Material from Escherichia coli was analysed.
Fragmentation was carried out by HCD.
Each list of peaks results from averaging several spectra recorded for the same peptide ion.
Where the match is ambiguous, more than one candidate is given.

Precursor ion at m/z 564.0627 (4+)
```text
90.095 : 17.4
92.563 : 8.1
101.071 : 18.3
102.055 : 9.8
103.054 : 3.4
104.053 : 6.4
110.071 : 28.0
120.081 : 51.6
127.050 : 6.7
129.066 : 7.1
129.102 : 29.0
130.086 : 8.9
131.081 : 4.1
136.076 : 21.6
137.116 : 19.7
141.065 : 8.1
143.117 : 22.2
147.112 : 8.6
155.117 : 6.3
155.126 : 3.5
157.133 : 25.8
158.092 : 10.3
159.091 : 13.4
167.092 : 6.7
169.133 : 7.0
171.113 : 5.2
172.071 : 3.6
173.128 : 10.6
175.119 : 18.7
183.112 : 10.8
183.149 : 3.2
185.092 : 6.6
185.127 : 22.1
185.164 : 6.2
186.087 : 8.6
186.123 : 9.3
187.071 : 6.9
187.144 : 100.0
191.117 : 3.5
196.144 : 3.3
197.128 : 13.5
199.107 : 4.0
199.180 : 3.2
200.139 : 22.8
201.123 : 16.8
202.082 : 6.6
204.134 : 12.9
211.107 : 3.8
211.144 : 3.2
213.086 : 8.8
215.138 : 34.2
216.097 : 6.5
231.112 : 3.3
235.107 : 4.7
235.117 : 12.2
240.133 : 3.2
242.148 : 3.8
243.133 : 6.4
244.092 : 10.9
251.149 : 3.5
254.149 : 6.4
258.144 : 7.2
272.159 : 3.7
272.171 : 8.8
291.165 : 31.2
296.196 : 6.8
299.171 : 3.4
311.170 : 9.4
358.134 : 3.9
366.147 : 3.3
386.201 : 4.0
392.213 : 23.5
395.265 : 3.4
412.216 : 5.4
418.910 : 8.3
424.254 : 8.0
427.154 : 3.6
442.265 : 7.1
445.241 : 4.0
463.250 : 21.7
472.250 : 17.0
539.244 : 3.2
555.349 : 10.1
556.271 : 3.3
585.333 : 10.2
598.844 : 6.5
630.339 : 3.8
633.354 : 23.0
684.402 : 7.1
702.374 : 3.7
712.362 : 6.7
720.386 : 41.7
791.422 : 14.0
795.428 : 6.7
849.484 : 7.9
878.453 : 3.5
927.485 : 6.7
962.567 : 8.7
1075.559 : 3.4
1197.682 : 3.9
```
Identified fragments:
| m/z | ion |
|---|---|
| 720.386 | y(8) |
| 291.165 | y(3) |
| 129.102 | y(1)-H2O |
| 392.213 | y(4) |
| 633.354 | y(7) |
| 463.250 | y(5) |
| 791.422 | y(9) |
| 204.134 | y(2) |
| 186.123 | y(2)-H2O |
| 130.086 | y(1)-NH3 |
| 147.112 | y(1) |
| 445.241 | y(5)-H2O |
| 702.374 | y(8)-H2O |
| 878.453 | y(10) |
Putative peptide: ATGK[Label:13C(6)15N(2)]TILNLVNAGNSASGLATSGK (fairly confident, 90%)
Chemical formula: C88[13C]6H165N27[15N]2O34
Monoisotopic mass: 2252.2216 Da
Explained intensity: 21%
Cleavages seen: 9 of 23
Species: Escherichia coli
Stretches of unproven order: A1-N14, G18-L19